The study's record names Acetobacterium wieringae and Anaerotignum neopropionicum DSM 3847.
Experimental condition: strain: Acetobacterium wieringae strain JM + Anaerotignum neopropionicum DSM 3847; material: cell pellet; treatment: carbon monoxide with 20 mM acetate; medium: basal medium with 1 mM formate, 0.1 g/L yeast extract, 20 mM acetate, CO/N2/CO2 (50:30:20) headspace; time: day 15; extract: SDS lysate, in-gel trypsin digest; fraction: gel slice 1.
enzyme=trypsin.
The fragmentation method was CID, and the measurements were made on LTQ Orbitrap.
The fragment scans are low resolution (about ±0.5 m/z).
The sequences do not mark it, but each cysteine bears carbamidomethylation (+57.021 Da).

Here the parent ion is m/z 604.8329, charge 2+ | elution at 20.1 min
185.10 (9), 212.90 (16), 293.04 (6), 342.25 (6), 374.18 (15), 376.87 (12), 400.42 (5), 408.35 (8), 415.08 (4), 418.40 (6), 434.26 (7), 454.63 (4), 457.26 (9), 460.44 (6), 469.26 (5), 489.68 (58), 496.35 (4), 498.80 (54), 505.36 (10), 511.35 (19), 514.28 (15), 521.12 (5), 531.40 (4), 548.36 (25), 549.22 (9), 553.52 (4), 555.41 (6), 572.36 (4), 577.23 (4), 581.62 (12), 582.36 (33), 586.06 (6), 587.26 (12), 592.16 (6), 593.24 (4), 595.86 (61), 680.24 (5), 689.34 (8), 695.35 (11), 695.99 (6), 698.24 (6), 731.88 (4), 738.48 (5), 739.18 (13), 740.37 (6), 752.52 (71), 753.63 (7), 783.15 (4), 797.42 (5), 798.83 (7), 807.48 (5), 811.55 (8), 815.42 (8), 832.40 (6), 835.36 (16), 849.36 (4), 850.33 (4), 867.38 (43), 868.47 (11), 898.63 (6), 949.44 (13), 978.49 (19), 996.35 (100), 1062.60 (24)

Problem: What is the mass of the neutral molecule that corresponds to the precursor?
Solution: It is 1207.651 Da, since (m/z − 1.00728) × 2 gives that value.

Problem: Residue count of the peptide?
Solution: The peptide has 11 residues.

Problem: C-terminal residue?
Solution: The residue is lysine (K).

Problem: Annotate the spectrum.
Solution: 185.10 a2+, 212.90 b2+, 342.25 b3+, 374.18 y3+, 376.87 y7++, 434.26 y8++, 457.26 b4+, 489.68 y9-H2O++, 498.80 y9++, 511.35 y4+, 514.28 b5+, 548.36 y10++, 582.36 y5+, 595.86 precursor-H2O++, 680.24 b7-H2O+, 695.35 y6+, 698.24 b7+, 752.52 y7+, 753.63 y7+ iso1, 807.48 a8+, 835.36 b8+, 849.36 y8-H2O+, 867.38 y8+, 868.47 y8+ iso1, 949.44 b9+, 978.49 y9-H2O+, 996.35 y9+, 1062.60 b10+

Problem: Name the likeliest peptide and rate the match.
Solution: {"LVEDGLAHNIK": "secure"}